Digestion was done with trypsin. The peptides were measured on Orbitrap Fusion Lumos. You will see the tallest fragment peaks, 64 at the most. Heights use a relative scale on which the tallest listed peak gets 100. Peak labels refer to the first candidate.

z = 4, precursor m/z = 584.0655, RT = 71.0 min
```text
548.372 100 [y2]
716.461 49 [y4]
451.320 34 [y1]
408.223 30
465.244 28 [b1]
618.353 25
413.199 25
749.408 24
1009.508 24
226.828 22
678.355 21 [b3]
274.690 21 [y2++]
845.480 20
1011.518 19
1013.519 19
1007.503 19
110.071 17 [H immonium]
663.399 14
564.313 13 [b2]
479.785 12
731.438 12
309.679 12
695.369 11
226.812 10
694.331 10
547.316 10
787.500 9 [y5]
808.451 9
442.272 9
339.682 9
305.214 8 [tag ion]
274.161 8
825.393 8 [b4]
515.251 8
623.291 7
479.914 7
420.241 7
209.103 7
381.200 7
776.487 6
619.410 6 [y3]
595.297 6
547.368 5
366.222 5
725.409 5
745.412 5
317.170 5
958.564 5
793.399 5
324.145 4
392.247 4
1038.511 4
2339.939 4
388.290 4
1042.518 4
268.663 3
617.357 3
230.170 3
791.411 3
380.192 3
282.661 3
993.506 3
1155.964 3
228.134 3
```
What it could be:
1) [+304.2071]-C[+57.0215]VNM[+15.9949]VADLWHAPAPK[+304.2071] (confidence 99%)
PTMs: a TMTpro tag on the N-terminus, carbamidomethylation on C1, oxidation on M4 and a TMTpro tag on K15
Monoisotopic mass: 2332.2317 Da
Precursor mass error: +0.5 ppm
Backbone bonds with an ion: 9 of 14
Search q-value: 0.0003
Stretches of unproven order: V5-H10